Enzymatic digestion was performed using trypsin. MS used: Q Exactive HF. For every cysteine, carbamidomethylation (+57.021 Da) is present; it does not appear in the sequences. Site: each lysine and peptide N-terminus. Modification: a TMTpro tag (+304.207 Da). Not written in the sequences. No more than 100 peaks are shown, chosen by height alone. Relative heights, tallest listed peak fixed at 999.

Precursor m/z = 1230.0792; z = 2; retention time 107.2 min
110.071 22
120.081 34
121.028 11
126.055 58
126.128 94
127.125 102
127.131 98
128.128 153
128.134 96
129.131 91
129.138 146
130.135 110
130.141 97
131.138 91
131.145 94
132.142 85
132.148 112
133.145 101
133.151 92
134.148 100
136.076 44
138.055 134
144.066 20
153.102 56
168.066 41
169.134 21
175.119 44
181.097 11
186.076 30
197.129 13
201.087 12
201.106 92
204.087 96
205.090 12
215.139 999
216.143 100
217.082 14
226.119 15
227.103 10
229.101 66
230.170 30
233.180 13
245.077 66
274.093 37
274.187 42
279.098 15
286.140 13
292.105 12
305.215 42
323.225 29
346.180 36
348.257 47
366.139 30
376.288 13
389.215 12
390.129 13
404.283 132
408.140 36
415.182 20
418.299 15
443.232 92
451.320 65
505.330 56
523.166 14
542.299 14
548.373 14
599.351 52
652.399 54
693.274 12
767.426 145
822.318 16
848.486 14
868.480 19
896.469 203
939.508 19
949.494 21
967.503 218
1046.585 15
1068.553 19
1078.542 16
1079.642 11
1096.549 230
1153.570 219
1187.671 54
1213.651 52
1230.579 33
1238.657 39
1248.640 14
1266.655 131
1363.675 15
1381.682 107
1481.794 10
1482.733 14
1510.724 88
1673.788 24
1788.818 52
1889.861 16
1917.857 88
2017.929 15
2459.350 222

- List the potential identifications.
  VTFDEAEGLDEYDEVPMPV
Reliability: 0.99

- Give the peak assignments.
  215.139 [y2+], 1096.549 [b7+], 1153.570 [b8+], 967.503 [b6+], 896.469 [b5+], 128.128 [reporter ion], 129.138 [reporter ion], 767.426 [b4+], 404.283 [b1+], 1266.655 [b9+], 132.148 [reporter ion], 130.135 [reporter ion], 1381.682 [b10+], 127.125 [reporter ion], 133.145 [reporter ion], 134.148 [reporter ion], 216.143 [y2+ M+1], 127.131 [reporter ion], 130.141 [reporter ion], 128.134 [reporter ion], 126.128 [reporter ion], 131.145 [reporter ion], 443.232 [y4+], 201.106 [int PM-CO], 133.151 [reporter ion], 129.131 [reporter ion], 131.138 [reporter ion], 1917.857 [b14+], 1510.724 [b11+], 132.142 [reporter ion], 245.077 [int DE], 229.101 [int PM], 505.330 [b2+], 652.399 [b3+], 1788.818 [b13+], 136.076 [Y immonium], 305.215 [whole tag], 1238.657 [a9+], 408.140 [int DEY], 346.180 [y3+], 120.081 [F immonium], 1673.788 [b12+], 949.494 [b6-H2O+], 415.182 [int EGLD], 868.480 [a5+], 939.508 [a6+], 1068.553 [a7+], 1078.542 [b7-H2O+], 1889.861 [a14+], 279.098 [int YD], 1363.675 [b10-H2O+], 1482.733 [a11+], 542.299 [y5+], 523.166 [int DEYD], 1248.640 [b9-H2O+], 217.082 [int DE-CO], 197.129 [y2-H2O+], 390.129 [int DEY-H2O], 376.288 [a1+], 286.140 [int GLD], 201.087 [int EA]

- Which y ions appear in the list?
  y2, y3, y4 and y5.

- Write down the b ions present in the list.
  b1, b2, b3, b4, b5, b6, b7, b8, b9, b10, b11, b12, b13 and b14.

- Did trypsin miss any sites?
  No site was missed.